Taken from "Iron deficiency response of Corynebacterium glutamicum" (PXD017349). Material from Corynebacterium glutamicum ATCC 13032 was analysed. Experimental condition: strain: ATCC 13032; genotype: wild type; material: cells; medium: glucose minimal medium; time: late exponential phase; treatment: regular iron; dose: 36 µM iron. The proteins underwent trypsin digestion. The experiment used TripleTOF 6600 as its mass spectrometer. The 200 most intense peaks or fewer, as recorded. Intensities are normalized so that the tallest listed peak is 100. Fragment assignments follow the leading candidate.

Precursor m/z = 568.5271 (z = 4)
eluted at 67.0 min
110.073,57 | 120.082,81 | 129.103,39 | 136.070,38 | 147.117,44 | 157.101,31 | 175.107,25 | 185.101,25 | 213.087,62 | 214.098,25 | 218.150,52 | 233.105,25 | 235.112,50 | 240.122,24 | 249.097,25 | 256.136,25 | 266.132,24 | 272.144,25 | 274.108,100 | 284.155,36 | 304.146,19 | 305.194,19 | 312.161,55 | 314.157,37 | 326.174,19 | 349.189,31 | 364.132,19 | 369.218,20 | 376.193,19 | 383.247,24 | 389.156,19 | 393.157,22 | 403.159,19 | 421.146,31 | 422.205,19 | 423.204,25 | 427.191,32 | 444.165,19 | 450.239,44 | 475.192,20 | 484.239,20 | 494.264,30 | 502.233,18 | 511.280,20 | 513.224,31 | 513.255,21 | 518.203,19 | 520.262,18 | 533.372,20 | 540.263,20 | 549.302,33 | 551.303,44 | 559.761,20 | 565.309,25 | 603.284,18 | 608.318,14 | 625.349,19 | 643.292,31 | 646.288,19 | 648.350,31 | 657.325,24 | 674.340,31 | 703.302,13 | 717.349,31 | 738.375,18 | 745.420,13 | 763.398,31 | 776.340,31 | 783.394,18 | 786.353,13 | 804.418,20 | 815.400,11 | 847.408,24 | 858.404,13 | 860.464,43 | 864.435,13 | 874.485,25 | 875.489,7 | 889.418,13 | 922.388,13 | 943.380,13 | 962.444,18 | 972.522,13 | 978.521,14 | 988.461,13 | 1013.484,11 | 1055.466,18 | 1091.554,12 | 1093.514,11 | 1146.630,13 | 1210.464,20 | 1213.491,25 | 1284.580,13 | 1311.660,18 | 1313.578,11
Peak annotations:
  110.07 immonium H
  120.08 immonium F
  129.10 y_1-H2O
  218.15 y_2
  274.11 b_3
  349.19 y_3
  403.16 b_4-H2O
  450.24 y_4
  549.30 y_5
  763.40 y_7
  776.34 b_7
  860.46 y_8
  1213.49 b_11
Putative peptide: TGDFFAHQHDGVVPDVVTMAK - 0.90
Elemental formula: C101H151N27O31S; Intensity explained: 24%; Bonds covered: 9 of 20; From protein: Acetylornithine aminotransferase (argD, Q59282); Protein's organism: Corynebacterium glutamicum; Neutral mass: 2270.079 Da; Residues whose order the peaks leave open: T1-D3, F4-H7, Q8-G11, D15-V16, A20-K21